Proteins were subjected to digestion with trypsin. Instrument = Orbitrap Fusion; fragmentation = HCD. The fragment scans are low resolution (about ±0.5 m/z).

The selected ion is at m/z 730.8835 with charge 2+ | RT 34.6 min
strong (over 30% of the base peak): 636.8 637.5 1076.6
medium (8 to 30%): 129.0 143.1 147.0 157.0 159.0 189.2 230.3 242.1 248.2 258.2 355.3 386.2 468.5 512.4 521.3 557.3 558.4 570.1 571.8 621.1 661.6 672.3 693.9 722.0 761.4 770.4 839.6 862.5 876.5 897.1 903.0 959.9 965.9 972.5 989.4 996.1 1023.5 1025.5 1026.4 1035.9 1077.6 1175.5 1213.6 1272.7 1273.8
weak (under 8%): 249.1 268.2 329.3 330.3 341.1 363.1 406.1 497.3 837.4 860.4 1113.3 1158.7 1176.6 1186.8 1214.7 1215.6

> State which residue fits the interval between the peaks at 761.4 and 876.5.
The distance between the peaks is 115.1, which fits the residue mass of aspartate (D), 115.0.

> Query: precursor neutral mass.
In daltons, 1459.752, from (m/z − 1.00728) × 2.

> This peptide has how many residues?
13 amino acid residues.

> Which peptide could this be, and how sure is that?
STPVSLDERIDTK [99%]

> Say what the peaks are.
147.0 (y1) | 248.2 (y2) | 363.1 (y3) | 761.4 (y6) | 876.5 (y7) | 1076.6 (y9) | 1175.5 (y10) | 1272.7 (y11) | 636.8 (y11++) | 189.2 (b2) | 1213.6 (b11) | 129.0 (y1-H2O) | 972.5 (y8-NH3) | 1158.7 (y10-NH3) | 268.2 (b3-H2O) | 258.2 (a3) | 722.0 (precursor-H2O++) | 1077.6 (y9 iso1) | 1176.6 (y10 iso1) | 1214.7 (b11 iso1) | 1273.8 (y11 iso1)

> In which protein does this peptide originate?
DmX-like protein 1 (Dmxl1, Q6PNC0), residues 889 to 901.

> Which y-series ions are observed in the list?
y1, y2, y3, y6, y7, y9, y10 and y11.